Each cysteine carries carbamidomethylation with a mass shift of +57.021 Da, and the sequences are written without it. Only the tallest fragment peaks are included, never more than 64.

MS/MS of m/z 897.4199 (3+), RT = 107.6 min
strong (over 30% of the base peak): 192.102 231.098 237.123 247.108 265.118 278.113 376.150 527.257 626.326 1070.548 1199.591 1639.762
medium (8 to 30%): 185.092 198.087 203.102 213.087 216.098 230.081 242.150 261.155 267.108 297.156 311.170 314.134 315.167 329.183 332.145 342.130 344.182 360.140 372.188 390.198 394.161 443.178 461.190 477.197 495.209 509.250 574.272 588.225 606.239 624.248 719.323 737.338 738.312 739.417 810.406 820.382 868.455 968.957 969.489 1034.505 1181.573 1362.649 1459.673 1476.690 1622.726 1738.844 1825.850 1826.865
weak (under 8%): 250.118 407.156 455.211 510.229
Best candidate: YTETEIQSVYNYETTELVHENK
Certainty: confident, 99%
Chemical formula: C118H176N28O44
Monoisotopic mass: 2689.2395 Da
Error: -0.6 ppm
Share of listed intensity explained: 86%
Bonds covered: 17 of 21
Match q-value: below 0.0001
Observed mass: 2689.238 Da
Fragment matches:
internal TT-18	185.092
internal QS-18	198.087
internal TT	203.102
internal TE-18	213.087
internal QS	216.098
internal TE	231.098
a2	237.123
internal IQ	242.150
b2-18	247.108
internal YN-28	250.118
y2	261.155
b2	265.118
internal HE	267.108
internal YN	278.113
internal QSV-18	297.156
internal IQS-18	311.170
internal TET-18	314.134
internal QSV	315.167
internal IQS	329.183
internal TET	332.145
internal ETE-18	342.130
internal TEI	344.182
internal ETE	360.140
y3-18	372.188
b3-18	376.150
y3	390.198
b3	394.161
internal NYE	407.156
internal TETE	461.190
b4-18	477.197
b4	495.209
y4-18	509.250
y4-17	510.229
y4	527.257
b5-18	606.239
b5	624.248
y5	626.326
b6-18	719.323
b6	737.338
y6	739.417
y13^2	820.382
y7	868.455
y16-17^2	968.957
y9	1070.548
y10-18	1181.573
y10	1199.591
y11	1362.649
y12-17	1459.673
y12	1476.690
y13-17	1622.726
y13	1639.762
y15	1825.850
y15 M+1	1826.865

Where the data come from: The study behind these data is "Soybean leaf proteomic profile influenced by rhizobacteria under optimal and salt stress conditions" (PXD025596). The sample was sourced from Glycine max. Recorded for this sample: material: leaf; setting: growth chamber, vermiculite; time: 28 days after planting. Proteolysis: trypsin. Which instrument? Q Exactive HF.